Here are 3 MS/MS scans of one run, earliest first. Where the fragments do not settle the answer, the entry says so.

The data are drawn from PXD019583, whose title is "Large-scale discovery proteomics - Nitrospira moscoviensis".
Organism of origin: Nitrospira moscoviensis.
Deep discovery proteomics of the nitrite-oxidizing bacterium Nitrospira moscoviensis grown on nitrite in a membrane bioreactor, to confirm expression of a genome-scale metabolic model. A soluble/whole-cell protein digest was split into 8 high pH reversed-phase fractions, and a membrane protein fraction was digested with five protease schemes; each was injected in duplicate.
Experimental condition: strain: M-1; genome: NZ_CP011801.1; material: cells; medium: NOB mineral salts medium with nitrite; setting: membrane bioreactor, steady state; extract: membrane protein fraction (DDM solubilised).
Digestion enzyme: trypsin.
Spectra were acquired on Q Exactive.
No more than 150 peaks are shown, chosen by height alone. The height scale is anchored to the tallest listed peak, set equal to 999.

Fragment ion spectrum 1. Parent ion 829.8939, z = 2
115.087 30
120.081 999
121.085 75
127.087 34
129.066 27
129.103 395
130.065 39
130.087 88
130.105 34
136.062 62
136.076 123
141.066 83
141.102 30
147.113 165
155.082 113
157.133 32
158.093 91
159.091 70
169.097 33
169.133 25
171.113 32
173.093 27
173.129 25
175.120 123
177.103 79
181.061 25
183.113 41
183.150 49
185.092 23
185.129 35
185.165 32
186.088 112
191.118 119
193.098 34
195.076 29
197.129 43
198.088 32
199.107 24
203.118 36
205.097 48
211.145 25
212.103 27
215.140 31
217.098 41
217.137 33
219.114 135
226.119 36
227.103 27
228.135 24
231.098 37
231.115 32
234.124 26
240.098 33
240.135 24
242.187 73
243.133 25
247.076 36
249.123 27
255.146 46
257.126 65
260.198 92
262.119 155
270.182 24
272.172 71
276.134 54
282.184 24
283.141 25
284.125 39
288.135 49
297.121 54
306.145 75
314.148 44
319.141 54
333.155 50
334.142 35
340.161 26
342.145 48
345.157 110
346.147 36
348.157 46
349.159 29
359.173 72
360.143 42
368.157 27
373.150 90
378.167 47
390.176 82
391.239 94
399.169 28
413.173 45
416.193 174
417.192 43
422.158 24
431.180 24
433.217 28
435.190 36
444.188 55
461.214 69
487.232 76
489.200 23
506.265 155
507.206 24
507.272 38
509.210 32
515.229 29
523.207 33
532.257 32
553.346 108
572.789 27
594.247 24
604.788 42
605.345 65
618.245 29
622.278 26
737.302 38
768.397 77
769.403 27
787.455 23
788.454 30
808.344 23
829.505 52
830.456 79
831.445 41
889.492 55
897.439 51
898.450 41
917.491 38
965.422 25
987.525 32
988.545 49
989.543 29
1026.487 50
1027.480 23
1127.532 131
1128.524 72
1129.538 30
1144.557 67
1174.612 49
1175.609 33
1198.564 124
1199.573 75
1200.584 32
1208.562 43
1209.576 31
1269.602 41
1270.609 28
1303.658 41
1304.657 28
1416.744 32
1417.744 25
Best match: AGFNAATEEYVDMIK
Confidence: firm
What each peak is:
- 120.08: imm. F
- 121.09: imm. F M+1
- 129.07: b2
- 129.10: y1-H2O
- 130.09: y1-NH3
- 130.11: y1-H2O M+1
- 136.08: imm. Y
- 147.11: y1
- 242.19: y2-H2O
- 257.13: int(NAA)
- 260.20: y2
- 276.13: b3
- 319.14: int(GFN)
- 333.16: int(FNA)
- 360.14: int(TEE)
- 373.15: b4-NH3
- 378.17: int(YVD)
- 390.18: b4
- 391.24: y3
- 422.16: int(EEY)
- 431.18: int(ATEE)
- 433.22: a5
- 444.19: b5-NH3
- 461.21: b5
- 506.27: y4
- 507.21: int(EYVD)
- 507.27: y4 M+1
- 509.21: int(YVDM)
- 515.23: b6-NH3
- 523.21: int(TEEY)
- 532.26: b6
- 768.40: y6
- 769.40: y6 M+1
- 897.44: y7
- 898.45: y7 M+1
- 1026.49: y8
- 1127.53: y9
- 1198.56: y10
- 1199.57: y10 M+1
- 1200.58: y10 M+2
- 1269.60: y11
- 1270.61: y11 M+1

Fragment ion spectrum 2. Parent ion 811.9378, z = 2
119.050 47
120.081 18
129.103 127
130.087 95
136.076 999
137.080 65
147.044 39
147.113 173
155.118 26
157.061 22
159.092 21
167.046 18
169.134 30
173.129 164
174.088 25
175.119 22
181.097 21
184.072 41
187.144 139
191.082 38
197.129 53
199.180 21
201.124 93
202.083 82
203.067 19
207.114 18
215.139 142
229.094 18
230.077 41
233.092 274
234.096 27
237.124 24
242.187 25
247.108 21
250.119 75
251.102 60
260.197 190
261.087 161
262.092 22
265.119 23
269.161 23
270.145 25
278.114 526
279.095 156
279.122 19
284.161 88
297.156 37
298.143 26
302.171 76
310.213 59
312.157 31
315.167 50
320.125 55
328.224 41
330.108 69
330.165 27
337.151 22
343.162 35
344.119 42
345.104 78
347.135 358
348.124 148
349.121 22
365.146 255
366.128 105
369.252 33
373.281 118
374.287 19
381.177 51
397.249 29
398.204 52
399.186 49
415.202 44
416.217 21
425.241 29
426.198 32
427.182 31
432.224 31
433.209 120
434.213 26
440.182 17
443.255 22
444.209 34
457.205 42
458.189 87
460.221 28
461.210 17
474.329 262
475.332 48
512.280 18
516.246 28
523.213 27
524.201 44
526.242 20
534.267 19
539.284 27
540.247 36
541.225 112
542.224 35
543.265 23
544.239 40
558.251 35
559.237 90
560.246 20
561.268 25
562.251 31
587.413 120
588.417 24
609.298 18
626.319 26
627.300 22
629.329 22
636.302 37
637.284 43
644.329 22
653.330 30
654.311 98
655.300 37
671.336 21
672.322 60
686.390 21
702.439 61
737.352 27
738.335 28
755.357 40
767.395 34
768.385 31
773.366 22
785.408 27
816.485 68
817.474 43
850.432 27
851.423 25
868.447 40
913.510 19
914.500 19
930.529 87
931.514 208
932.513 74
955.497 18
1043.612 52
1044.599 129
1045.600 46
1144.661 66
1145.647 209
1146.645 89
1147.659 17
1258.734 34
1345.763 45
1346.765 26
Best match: YNSLTIN(deam)NDITLLK
Confidence: tentative
Close rivals: YNSLTINN(deam)DITLLK (speculative)
The fragments leave the site open.
What each peak is (best match):
- 129.10: y1-H2O
- 130.09: y1-NH3
- 136.08: imm. Y
- 137.08: imm. Y M+1
- 147.11: y1
- 173.13: int(SL-CO)
- 174.09: int(NS-CO)
- 184.07: int(NS-H2O)
- 187.14: int(LT-CO)
- 197.13: int(LT-H2O)
- 201.12: int(SL)
- 202.08: int(NS)
- 215.14: int(LT)
- 230.08: int(N(deam)N)
- 242.19: y2-H2O
- 250.12: a2
- 260.20: y2
- 261.09: b2-NH3
- 262.09: b2-NH3 M+1
- 278.11: b2
- 284.16: int(SLT-H2O)
- 297.16: int(NSL-H2O)
- 302.17: int(SLT)
- 310.21: int(LTI-H2O)
- 312.16: int(TIN(deam)-H2O)
- 315.17: int(NSL)
- 328.22: int(LTI)
- 330.17: int(TIN(deam))
- 337.15: a3
- 343.16: int(IN(deam)N)
- 345.10: int(N(deam)ND)
- 347.14: b3-H2O
- 365.15: b3
- 373.28: y3
- 374.29: y3 M+1
- 416.22: int(NSLT)
- 444.21: int(TIN(deam)N)
- 458.19: int(IN(deam)ND)
- 460.22: b4-H2O
- 474.33: y4
- 475.33: y4 M+1
- 561.27: b5-H2O
- 562.25: b5-NH3
- 587.41: y5
- 588.42: y5 M+1
- 702.44: y6
- 816.49: y7
- 931.51: y8
- 932.51: y8 M+1
- 1044.60: y9
- 1045.60: y9 M+1
- 1145.65: y10
- 1146.65: y10 M+1
- 1147.66: y10 M+2
- 1258.73: y11
- 1345.76: y12
- 1346.77: y12 M+1

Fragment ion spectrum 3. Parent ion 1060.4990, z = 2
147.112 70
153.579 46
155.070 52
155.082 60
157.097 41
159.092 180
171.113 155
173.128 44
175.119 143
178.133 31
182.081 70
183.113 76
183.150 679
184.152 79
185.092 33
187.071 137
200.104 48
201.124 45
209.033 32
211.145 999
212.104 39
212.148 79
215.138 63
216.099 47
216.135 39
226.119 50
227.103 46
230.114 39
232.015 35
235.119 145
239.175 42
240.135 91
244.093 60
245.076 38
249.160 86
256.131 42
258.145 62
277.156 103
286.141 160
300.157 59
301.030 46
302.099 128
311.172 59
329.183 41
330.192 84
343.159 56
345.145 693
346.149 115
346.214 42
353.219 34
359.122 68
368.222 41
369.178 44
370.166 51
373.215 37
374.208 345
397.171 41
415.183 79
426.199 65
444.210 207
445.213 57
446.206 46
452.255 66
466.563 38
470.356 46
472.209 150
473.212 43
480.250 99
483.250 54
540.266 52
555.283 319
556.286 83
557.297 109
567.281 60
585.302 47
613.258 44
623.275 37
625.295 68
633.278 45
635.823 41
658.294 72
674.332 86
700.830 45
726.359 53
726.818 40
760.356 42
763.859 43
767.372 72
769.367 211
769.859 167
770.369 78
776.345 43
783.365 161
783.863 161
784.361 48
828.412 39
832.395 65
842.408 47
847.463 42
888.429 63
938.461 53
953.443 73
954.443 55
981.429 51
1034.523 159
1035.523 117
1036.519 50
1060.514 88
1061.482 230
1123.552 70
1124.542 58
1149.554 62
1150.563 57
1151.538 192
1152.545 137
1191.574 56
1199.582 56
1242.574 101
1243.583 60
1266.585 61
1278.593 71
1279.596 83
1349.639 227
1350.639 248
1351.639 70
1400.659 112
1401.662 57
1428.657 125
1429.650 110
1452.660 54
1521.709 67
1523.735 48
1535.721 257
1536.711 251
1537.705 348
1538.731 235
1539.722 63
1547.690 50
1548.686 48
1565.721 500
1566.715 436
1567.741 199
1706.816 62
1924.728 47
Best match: IGEDGLWAEDRWHPLYY
Confidence: firm
What each peak is:
- 159.09: imm. W
- 171.11: b2
- 182.08: y1
- 286.14: int(DGL)
- 300.16: b3
- 302.10: int(GED)
- 345.15: y2
- 346.15: y2 M+1
- 359.12: int(GEDG)
- 374.21: int(PLY)
- 397.17: b4-H2O
- 415.18: b4
- 444.21: a5
- 445.21: a5 M+1
- 472.21: b5
- 473.21: b5 M+1
- 480.25: int(RWH)
- 555.28: y4
- 556.29: y4 M+1
- 567.28: b6-H2O
- 783.37: b13^2
- 783.86: b13^2 M+1
- 784.36: b13^2 M+2
- 842.41: b8
- 888.43: b15^2
- 953.44: b9-H2O
- 954.44: b9-H2O M+1
- 1034.52: y7
- 1035.52: y7 M+1
- 1036.52: y7 M+2
- 1149.55: y8
- 1150.56: y8 M+1
- 1242.57: b11
- 1243.58: b11 M+1
- 1278.59: y9
- 1279.60: y9 M+1
- 1349.64: y10
- 1350.64: y10 M+1
- 1351.64: y10 M+2
- 1400.66: a12
- 1401.66: a12 M+1
- 1428.66: b12
- 1429.65: b12 M+1
- 1535.72: y11
- 1547.69: b13-H2O
- 1548.69: b13-H2O M+1
- 1565.72: b13
- 1566.72: b13 M+1